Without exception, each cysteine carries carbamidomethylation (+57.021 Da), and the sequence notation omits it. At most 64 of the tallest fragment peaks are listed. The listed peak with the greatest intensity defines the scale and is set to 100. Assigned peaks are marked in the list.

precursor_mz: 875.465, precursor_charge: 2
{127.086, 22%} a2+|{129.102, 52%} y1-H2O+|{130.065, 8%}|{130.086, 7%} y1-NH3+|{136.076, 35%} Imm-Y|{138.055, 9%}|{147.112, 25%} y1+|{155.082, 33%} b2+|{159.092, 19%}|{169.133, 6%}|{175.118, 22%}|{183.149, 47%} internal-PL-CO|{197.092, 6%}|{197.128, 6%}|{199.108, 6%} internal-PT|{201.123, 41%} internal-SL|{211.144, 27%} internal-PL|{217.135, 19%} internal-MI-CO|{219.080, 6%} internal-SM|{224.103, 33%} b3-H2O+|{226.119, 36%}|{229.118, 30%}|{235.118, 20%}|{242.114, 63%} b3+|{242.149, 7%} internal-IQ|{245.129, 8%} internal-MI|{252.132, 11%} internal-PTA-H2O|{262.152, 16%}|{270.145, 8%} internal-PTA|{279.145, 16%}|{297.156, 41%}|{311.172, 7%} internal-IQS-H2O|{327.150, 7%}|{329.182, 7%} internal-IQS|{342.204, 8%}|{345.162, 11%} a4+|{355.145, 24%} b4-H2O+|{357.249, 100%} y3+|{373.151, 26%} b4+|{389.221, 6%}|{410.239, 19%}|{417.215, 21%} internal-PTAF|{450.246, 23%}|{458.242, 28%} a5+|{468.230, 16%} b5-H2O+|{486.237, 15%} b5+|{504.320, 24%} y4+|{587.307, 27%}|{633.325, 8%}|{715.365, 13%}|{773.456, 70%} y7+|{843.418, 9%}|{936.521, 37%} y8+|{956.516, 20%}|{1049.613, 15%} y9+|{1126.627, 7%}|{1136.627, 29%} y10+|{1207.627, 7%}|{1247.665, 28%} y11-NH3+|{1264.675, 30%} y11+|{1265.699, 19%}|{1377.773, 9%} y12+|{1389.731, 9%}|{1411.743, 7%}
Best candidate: GPSMIQSLYPTAFPLK 0.99
Chemical formula: C82H128N18O22S
Calculated mass: 1748.9171 Da
Intensity explained: 69%
Backbone bonds with an ion: 11 of 15
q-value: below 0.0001
Neutral mass: 1748.915 Da
Residues the ladder does not order: G1-P2, P10-A12, P14-L15

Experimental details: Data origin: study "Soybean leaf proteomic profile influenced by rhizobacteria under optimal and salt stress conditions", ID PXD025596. organism=Glycine max. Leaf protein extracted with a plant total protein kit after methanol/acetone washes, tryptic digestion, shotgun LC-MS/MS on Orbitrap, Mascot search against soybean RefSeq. Sample conditions: material: leaf; setting: growth chamber, vermiculite; time: 28 days after planting. Proteins were subjected to digestion with trypsin. Analysis was carried out on Q Exactive HF.